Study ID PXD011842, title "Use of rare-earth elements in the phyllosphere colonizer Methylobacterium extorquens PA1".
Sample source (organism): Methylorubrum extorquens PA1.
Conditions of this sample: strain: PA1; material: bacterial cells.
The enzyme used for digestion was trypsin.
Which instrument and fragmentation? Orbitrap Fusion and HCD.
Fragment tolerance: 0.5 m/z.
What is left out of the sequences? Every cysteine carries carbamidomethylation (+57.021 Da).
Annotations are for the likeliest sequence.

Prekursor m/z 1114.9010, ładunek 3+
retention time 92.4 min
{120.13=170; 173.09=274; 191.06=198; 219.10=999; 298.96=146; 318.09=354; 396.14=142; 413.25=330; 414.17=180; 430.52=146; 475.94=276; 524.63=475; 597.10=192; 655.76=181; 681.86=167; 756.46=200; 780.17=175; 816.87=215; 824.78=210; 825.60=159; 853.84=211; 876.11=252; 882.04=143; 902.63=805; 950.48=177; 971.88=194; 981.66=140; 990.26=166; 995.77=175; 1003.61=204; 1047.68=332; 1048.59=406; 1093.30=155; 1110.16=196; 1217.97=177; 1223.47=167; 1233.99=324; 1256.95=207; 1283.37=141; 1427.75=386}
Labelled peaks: y2 at 173.09, y10 at 950.48, y10++ at 475.94, y11 at 1047.68, y11++ at 524.63, y17++ at 853.84, b2 at 219.10, b3 at 318.09, a2 at 191.06, immonium F at 120.13
Proposed peptides:
1. AFVPSLDIAGGKVVADPPDDLFAPPGPKPADDPG (confidence 0.60)